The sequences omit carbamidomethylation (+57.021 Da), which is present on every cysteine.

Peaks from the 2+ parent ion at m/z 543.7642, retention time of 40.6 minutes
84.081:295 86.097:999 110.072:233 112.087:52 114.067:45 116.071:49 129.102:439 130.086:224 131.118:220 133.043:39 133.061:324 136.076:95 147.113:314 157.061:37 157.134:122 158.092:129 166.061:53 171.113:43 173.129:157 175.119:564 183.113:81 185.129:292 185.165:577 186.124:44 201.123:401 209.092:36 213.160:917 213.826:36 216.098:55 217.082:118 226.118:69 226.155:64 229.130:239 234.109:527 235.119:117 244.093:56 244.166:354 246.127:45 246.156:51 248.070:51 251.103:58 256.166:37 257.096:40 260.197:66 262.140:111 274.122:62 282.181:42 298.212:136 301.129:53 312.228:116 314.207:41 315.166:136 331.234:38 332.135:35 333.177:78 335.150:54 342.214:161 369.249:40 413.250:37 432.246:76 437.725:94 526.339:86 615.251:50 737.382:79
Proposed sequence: DPHYNEALK (98%)
PTMs: none
Calculated monoisotopic mass: 1085.5142 Da
Cleavages seen: 5 of 8
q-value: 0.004
Neutral mass: 1085.514 Da
Residues the ladder does not order: D1-P2, Y4-E6
Peak annotations:
86.10	immonium L/I
129.10	y1-H2O
147.11	y1
84.08	immonium K-NH3
110.07	immonium H
130.09	y1-NH3
136.08	immonium Y
437.73	y7(2+)
737.38	y6
260.20	y2
314.21	y3-NH3
331.23	y3
332.14	b3-H2O

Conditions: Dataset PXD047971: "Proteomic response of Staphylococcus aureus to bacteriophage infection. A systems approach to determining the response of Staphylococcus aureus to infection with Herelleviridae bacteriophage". The sample is from Staphylococcus aureus. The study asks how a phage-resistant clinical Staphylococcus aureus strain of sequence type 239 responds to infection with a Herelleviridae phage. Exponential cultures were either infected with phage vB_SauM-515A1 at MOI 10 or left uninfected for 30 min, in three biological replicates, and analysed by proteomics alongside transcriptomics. Conditions of this sample: strain: SA191REV (sequence type 239); material: cells; medium: LB. Digestion was done with trypsin. The measurements were made on Q Exactive HF.